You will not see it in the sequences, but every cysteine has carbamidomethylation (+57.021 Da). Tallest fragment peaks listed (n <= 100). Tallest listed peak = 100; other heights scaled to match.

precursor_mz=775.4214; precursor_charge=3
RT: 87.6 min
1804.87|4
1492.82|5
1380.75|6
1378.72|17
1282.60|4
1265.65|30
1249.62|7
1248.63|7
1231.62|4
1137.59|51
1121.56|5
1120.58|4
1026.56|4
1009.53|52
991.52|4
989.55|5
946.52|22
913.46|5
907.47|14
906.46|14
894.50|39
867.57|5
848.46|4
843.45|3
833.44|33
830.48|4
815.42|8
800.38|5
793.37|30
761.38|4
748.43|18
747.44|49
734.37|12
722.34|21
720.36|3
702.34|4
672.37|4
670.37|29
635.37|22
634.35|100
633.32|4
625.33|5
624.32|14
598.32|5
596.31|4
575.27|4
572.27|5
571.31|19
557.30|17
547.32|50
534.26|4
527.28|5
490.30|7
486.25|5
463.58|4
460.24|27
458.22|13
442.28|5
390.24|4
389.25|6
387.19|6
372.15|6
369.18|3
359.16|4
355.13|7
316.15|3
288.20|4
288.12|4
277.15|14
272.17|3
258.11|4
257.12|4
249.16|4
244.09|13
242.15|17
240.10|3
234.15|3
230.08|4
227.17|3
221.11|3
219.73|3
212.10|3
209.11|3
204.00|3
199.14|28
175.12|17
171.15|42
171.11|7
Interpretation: VVTDAALYLLQQDFLSGTTIR
Match confidence: 0.99
Modified residues: none; Molecular formula: C105H170N26O33; Error: +0.0 ppm; Cleavages seen: 17 of 20; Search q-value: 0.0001; From protein: Glucose dehydrogenase (gdh, P73684); Organism: Synechocystis sp.; Order not fixed by the main ion series: T3-A5
Peak labels:
a2 171.15
y1 175.12
b2 199.14
internal LL 227.17
internal LQ 242.15
internal QD 244.09
internal LY-CO 249.16
internal QQ 257.12
internal DAA 258.11
internal LY 277.15
internal TDA 288.12
y2 288.20
internal VTD 316.15
internal TDAA 359.16
internal QQD 372.15
internal VTDA 387.19
y3 389.25
b5 486.25
y4 490.30
y5 547.32
b6 557.30
y11-H2O(2+) 624.32
y11(2+) 633.32
y6 634.35
b7 670.37
y7 747.44
b8-H2O 815.42
b8 833.44
y8 894.50
b9 946.52
y9-H2O 991.52
y9 1009.53
y10-NH3 1120.58
y10 1137.59
y11-NH3 1248.63
y11 1265.65
y12 1378.72

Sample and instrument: Material from Synechocystis sp. PCC 6803 substr. GT-S was analysed. Recorded for this sample: treatment: BS3 chemical cross-linking. Proteins were cut into peptides with trypsin. The mass spectrometer used for acquisition was Q Exactive HF.